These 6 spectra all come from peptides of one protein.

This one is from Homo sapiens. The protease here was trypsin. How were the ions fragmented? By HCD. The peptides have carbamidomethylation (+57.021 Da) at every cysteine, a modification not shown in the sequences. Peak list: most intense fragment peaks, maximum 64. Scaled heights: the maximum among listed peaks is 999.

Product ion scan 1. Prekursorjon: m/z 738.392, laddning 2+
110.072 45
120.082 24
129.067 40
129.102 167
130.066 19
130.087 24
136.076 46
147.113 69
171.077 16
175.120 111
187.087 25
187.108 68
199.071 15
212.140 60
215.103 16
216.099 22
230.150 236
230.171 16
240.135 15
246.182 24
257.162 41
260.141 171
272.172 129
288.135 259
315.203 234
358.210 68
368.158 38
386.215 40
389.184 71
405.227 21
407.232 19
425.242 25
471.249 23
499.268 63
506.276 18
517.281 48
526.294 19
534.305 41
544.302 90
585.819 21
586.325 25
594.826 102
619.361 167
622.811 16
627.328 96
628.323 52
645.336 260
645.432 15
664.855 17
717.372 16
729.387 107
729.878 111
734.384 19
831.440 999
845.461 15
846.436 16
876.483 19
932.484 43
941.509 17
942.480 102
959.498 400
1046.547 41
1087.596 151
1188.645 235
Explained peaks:
175.120  y1 +R
405.227  y3 +MV
506.276  y4 +T
619.361  y5 +L
734.384  y6 +D
831.440  y7 +P
959.498  y8 +Q
1087.596  y9 +K
544.302  y9(2+)
1188.645  y10 +T
594.826  y10(2+)
288.135  b2 +TW
389.184  b3 +T
517.281  b4 +K
645.336  b5 +Q
257.162  y2-NH3
717.372  y6-NH3
942.480  y8-NH3
471.249  y8-H2O(2+)
585.819  y10-H2O(2+)
499.268  b4-H2O
627.328  b5-H2O
260.141  a2
729.387  prec-H2O(2+)
729.878  prec-NH3(2+)
212.140  internal TK-H2O
230.150  internal TK
358.210  internal TKQ
586.325  y10-H2O(2+) iso1
Best hit: TWTKQPDLTMVR
Est. probability: 99%
Alternative assignments: none

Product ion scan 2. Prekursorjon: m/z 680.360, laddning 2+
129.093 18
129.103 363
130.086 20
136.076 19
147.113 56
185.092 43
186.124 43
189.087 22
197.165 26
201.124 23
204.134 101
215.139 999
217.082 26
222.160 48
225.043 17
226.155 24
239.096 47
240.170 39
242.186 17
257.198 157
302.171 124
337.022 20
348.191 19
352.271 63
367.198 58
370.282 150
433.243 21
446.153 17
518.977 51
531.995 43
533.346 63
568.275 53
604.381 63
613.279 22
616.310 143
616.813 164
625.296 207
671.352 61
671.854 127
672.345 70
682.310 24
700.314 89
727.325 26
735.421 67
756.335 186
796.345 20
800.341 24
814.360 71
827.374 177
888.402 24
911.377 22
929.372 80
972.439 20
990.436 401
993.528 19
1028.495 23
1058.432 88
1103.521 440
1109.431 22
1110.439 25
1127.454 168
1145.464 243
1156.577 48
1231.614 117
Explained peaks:
147.113  y1 +K
204.134  y2 +G
367.198  y3 +Y
568.275  y6 +GGS
625.296  y7 +G
756.335  y8 +M
827.374  y9 +A
990.436  y10 +Y
1103.521  y11 +I
1231.614  y12 +K
616.310  y12(2+)
257.198  b2 +KK
370.282  b3 +I
533.346  b4 +Y
604.381  b5 +A
735.421  b6 +M
993.528  b10
1156.577  b11 +Y
129.103  y1-H2O
130.086  y1-NH3
186.124  y2-H2O
240.170  b2-NH3
352.271  b3-H2O
671.352  prec-H2O(2+)
671.854  prec-NH3(2+)
242.186  internal KI
348.191  internal IYA
136.076  imm. Y
616.813  y12(2+) iso1
Best hit: KKIYAMGGGSYGK
Est. probability: 99%
Alternative assignments: none

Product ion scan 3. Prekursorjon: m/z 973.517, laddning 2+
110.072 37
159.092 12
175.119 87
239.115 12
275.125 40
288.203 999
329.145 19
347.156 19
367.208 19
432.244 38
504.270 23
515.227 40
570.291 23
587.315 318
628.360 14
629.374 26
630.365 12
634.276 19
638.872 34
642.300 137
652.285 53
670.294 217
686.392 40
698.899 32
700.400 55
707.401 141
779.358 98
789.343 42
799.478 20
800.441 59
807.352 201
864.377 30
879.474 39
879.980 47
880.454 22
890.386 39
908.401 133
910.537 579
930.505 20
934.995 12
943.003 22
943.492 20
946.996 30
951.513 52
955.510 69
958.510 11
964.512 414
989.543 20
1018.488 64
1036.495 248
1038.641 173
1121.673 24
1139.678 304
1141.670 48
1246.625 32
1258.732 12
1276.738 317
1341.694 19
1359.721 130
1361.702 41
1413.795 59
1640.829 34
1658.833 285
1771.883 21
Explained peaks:
175.119  y1 +R
288.203  y2 +L
587.315  y5 +PSD
700.400  y6 +L
910.537  y8 +PL
1139.678  y10 +TK
1276.738  y11 +H
638.872  y11(2+)
1413.795  y12 +H
707.401  y12(2+)
800.441  y13(2+) +W
879.474  y15(2+) +GT
347.156  b4
670.294  b6 +WH
807.352  b7 +H
908.401  b8 +T
1036.495  b9 +K
1246.625  b11 +PL
1359.721  b12 +L
1658.833  b15 +PSD
570.291  y5-NH3
1121.673  y10-H2O
1258.732  y11-H2O
630.365  y11-NH3(2+)
329.145  b4-H2O
515.227  b5-H2O
652.285  b6-H2O
789.343  b7-H2O
890.386  b8-H2O
1018.488  b9-H2O
1341.694  b12-H2O
1640.829  b15-H2O
642.300  a6
779.358  a7
964.512  prec-H2O(2+)
239.115  internal HT
275.125  internal HH
367.208  internal HTK
504.270  internal HHTK
110.072  imm. H
159.092  imm. W
879.980  y15(2+) iso1
Best hit: STGTWHHTKPLLPSDLR
Est. probability: 99%
Alternative assignments: none

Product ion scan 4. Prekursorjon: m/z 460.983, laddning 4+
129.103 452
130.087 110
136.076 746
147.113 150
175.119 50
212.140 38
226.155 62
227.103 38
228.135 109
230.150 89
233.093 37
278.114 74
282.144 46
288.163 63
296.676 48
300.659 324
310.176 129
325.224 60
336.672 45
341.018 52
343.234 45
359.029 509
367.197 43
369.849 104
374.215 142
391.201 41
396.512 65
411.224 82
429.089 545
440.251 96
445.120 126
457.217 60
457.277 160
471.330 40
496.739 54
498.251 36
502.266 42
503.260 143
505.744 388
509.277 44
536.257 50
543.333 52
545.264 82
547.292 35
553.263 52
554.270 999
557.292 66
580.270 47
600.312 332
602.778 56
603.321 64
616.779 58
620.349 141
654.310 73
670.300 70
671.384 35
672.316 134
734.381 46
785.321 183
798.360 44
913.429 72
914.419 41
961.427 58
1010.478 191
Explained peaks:
147.113  y1 +K
310.176  y2 +Y
411.224  y3 +T
498.251  y4 +S
670.300  y6 +DG
913.429  y8 +KD
457.217  y8(2+)
1010.478  y9 +P
505.744  y9(2+)
554.270  y10(2+) +P
369.849  y10(3+)
230.150  b2 +TK
343.234  b3 +L
457.277  b4 +N
734.381  b6 +YN
129.103  y1-H2O
130.087  y1-NH3
496.739  y9-H2O(2+)
545.264  y10-H2O(2+)
602.778  y11-NH3(2+)
212.140  b2-H2O
325.224  b3-H2O
440.251  b4-NH3
226.155  internal PK
228.135  internal LN
278.114  internal NY
391.201  internal LNY
553.263  internal PPKDD
136.076  imm. Y
Best hit: TKLNYNPPKDDGSTYK
Est. probability: 99%
Alternative assignments: none

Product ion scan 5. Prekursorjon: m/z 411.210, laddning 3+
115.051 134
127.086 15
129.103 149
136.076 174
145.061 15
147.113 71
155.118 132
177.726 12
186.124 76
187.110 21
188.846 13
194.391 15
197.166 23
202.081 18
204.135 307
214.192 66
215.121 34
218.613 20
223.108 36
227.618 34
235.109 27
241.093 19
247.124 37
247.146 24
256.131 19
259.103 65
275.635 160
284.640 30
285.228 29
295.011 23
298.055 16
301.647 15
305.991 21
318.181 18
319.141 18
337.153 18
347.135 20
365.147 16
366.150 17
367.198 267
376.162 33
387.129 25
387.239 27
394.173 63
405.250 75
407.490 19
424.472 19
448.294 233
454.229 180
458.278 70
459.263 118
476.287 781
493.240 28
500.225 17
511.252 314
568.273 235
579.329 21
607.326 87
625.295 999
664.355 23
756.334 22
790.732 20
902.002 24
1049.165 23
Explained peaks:
147.113  y1 +K
204.135  y2 +G
367.198  y3 +Y
454.229  y4 +S
227.618  y4(2+)
511.252  y5 +G
256.131  y5(2+)
568.273  y6 +G
284.640  y6(2+)
625.295  y7 +G
756.334  y8 +M
405.250  b3 +KIY
476.287  b4 +A
607.326  b5 +M
664.355  b6 +G
129.103  y1-H2O
186.124  y2-H2O
187.110  y2-NH3
218.613  y4-H2O(2+)
493.240  y5-H2O
247.124  y5-H2O(2+)
275.635  y6-H2O(2+)
387.239  b3-H2O
458.278  b4-H2O
459.263  b4-NH3
214.192  a2
448.294  a4
579.329  a5
115.051  internal GG
145.061  internal GS
202.081  internal GGS
235.109  internal YA
259.103  internal GGGS
365.147  internal GGSY
366.150  internal YAM
136.076  imm. Y
Best hit: KIYAMGGGSYGK
Est. probability: 99%
Alternative assignments: none

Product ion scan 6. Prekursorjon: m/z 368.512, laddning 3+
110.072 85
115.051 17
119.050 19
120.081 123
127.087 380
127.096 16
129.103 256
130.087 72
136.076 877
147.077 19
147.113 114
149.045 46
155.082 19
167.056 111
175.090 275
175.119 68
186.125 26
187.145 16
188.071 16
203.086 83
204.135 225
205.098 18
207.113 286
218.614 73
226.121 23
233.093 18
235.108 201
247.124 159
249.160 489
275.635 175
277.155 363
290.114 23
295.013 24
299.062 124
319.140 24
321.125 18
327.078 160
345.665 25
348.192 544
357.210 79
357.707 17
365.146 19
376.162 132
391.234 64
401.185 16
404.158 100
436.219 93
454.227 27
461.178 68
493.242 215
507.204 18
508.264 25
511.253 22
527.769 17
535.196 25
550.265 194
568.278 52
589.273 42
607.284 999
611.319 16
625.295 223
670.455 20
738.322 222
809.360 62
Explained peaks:
147.113  y1 +K
204.135  y2 +G
454.227  y4 +SY
511.253  y5 +G
568.278  y6 +G
625.295  y7 +G
277.155  b2 +IY
348.192  b3 +A
129.103  y1-H2O
130.087  y1-NH3
186.125  y2-H2O
436.219  y4-H2O
218.614  y4-H2O(2+)
493.242  y5-H2O
247.124  y5-H2O(2+)
550.265  y6-H2O
275.635  y6-H2O(2+)
607.284  y7-H2O
738.322  y8-H2O
809.360  y9-H2O
249.160  a2
115.051  internal GG
175.090  internal AM-CO
203.086  internal AM
207.113  internal YA-CO
235.108  internal YA
365.146  internal GGSY
136.076  imm. Y
Best hit: IYAMGGGSYGK
Est. probability: 99%
Alternative assignments: none

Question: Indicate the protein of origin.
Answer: Gigaxonin (GAN, Q9H2C0).

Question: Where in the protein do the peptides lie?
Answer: TKLNYNPPKDDGSTYK (57-72), TWTKQPDLTMVR (400-411), KKIYAMGGGSYGK (421-433), KIYAMGGGSYGK (422-433), IYAMGGGSYGK (423-433), STGTWHHTKPLLPSDLR (550-566).

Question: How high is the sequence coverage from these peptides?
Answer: 10% of the sequence (58 out of 597 residues).